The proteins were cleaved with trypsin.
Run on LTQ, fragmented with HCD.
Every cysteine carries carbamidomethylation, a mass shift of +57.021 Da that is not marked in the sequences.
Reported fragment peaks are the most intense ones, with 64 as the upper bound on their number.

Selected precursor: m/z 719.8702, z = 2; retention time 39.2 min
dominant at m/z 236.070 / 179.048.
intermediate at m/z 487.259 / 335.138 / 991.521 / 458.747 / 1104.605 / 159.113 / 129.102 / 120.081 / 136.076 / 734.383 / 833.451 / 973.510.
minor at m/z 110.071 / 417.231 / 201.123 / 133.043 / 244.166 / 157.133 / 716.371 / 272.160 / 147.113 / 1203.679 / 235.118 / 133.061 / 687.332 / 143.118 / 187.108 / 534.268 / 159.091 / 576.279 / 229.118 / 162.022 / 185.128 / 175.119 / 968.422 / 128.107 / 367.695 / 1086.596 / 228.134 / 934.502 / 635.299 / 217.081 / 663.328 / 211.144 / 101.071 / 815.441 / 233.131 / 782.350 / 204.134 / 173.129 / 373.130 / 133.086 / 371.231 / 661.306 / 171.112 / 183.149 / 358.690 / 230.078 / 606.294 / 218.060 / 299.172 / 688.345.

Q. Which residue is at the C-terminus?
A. The residue is cysteine (C).

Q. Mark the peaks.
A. 110.071 = immonium H, 133.043 = immonium C(cam), 143.118 = internal-AV-CO, 171.112 = internal-AV, 173.129 = internal-VT-CO, 179.048 = y1+, 201.123 = internal-VT, 218.060 = y2-H2O+, 235.118 = b2+, 236.070 = y2+, 272.160 = internal-AVT, 335.138 = y3+, 358.690 = b7-H2O++, 367.695 = b7++, 371.231 = internal-AVTV, 417.231 = b8++, 458.747 = b9-H2O++, 487.259 = b10-H2O++, 534.268 = b5+, 606.294 = y6+, 716.371 = b7-H2O+, 734.383 = b7+, 815.441 = b8-H2O+, 833.451 = b8+, 934.502 = b9+, 973.510 = b10-H2O+, 991.521 = b10+, 1086.596 = b11-H2O+, 1104.605 = b11+, 1203.679 = b12+

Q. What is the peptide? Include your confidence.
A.
1. HPEAVTVVTGIVGC (prob. 0.99)

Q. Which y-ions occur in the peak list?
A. y1, y2, y3 and y6.

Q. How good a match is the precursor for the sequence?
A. Error in ppm: -1.9 (calculated m/z 719.8716).

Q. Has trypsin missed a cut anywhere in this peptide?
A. Missed sites: 0.